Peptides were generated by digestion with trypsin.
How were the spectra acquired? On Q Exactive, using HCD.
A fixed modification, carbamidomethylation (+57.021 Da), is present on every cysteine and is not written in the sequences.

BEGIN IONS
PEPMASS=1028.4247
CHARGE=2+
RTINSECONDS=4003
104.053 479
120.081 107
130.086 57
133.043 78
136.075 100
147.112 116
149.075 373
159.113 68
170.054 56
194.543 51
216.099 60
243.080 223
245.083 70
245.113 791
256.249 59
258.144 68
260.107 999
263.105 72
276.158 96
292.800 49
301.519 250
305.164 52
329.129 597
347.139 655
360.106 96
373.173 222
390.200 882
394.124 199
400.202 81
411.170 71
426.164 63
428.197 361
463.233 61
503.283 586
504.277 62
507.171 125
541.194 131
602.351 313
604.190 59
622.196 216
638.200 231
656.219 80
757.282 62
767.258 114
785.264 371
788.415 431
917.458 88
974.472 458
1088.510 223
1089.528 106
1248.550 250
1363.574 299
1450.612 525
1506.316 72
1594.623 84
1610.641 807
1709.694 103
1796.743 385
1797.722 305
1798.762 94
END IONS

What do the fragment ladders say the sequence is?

The neutral mass is 2054.835 Da for the 2+ precursor at m/z 1028.4247.

y ions read from the C-terminal end; the starting point is water plus a proton (19.018):
y1 147.112: +128.094 = K
y2 276.158: +129.046 = E
y3 390.200: +114.042 = N
y4 503.283: +113.083 = L/I
y5 602.351: +99.068 = V
y? 788.415: +186.064 = a gap that fits W, or A + D, or E + G (order open)
y? 917.458: +129.043 = E
y? 974.472: +57.014 = G
y? 1088.510: +114.038 = N
y? 1248.550: +160.040 = C(+57.02)
y? 1363.574: +115.024 = D
y? 1450.612: +87.038 = S
y? 1610.641: +160.029 = C(+57.02)
y? 1709.694: +99.053 = V
y? 1796.743: +87.049 = S
Last y -> MH+ (whole peptide): 259.10 = a gap that fits C(+57.02) + V, or M + Q (order open)

b series from the N-terminal end, starting value H+ (1.007):
b2 260.107: +259.100 = a gap that fits C(+57.02) + V, or M + Q (order open)
b3 347.139: +87.032 = S

Partial sequence: {259.100}SVCSDCNGE{186.064}VLNEK. L = Leu or Ile.

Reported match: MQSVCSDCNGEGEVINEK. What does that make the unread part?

- MQ: calculated 259.099, observed 259.100
- GE: calculated 186.064, observed 186.064
Total: 2054.834 Da calculated, 2054.835 Da from the precursor.

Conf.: firm
Interpreted peaks:
y1	147.112
y2	276.158
y3	390.200
y4	503.283
y5	602.351
y7	788.415
y8	917.458
y9	974.472
y10	1088.510
y11	1248.550
y12	1363.574
y13	1450.612
y14	1610.641
y15	1709.694
y16	1796.743
b2	260.107
b3	347.139
y1-NH3	130.086
y2-H2O	258.144
y3-NH3	373.173
b2-NH3	243.080
b3-H2O	329.129
b4-H2O	428.197
int. QS	216.099
imm M	104.053
imm C(cam)	133.043